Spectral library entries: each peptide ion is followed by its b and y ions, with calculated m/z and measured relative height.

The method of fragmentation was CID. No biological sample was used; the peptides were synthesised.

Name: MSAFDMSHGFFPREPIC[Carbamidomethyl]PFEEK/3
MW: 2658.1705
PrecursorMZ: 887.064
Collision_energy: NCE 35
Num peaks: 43
276.155 4 y2
276.637 1 y4(2+)
290.117 3 b3
405.198 2 y3
437.185 2 b4
461.721 1 y7(2+)
482.686 1 b9(2+)
552.266 7 y4
556.220 2 b10(2+)
629.755 2 b11(2+)
649.319 13 y5
652.819 3 y10(2+)
678.281 2 b12(2+)
683.253 3 b6
701.345 20 y11(2+)
756.332 11 b13(2+)
770.285 4 b7
774.879 26 y12(2+)
809.350 8 y6
820.853 14 b14(2+)
848.414 10 y13(2+)
869.379 33 b15(2+)
876.924 47 y14(2+)
907.344 8 b8
925.921 5 b16(2+)
945.454 62 y15(2+)
964.365 5 b9
988.970 72 y16(2+)
1005.937 12 b17(2+)
1019.487 15 y8
1054.490 71 y17(2+)
1112.004 100 y18(2+)
1127.997 8 b19(2+)
1148.529 5 y9
1185.538 52 y19(2+)
1192.518 72 b20(2+)
1221.056 35 y20(2+)
1257.040 36 b21(2+)
1258.502 27 b11
1264.572 29 y21(2+)
1355.555 2 b12
1401.683 5 y11
1548.752 2 y12

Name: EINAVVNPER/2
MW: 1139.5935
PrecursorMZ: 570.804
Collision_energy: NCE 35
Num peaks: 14
243.134 3 b2
357.177 3 b3
401.214 32 y3
428.214 11 b4
449.741 9 y8(2+)
515.257 55 y4
527.282 28 b5
614.326 100 y5
626.351 16 b6
713.394 38 y6
740.394 7 b7
784.431 8 y7
898.474 20 y8
966.489 1 b9

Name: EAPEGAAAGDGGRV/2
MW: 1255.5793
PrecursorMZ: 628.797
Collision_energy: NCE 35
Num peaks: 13
388.230 7 y4
503.257 5 y5
528.757 100 y12(2+)
555.241 4 b6
560.279 21 y6
570.257 6 b13(2+)
697.315 6 b8
702.353 18 y8
754.337 2 b9
773.390 2 y9
830.411 8 y10
869.364 2 b10
1056.507 3 y12

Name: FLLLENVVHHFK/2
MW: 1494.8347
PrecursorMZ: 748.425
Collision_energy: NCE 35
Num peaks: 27
261.160 26 b2
294.181 17 y2
374.244 29 b3
431.240 42 y3
440.743 7 y7(2+)
487.328 7 b4
505.264 4 y8(2+)
533.308 5 b9(2+)
561.806 34 y9(2+)
568.299 66 y4
601.838 18 b10(2+)
616.370 13 b5
618.348 100 y10(2+)
667.367 54 y5
674.890 13 y11(2+)
675.372 54 b11(2+)
730.413 32 b6
766.436 17 y6
829.482 18 b7
880.479 62 y7
928.550 14 b8
1009.521 68 y8
1065.609 51 b9
1122.605 40 y9
1202.668 35 b10
1235.690 21 y10
1349.736 9 b11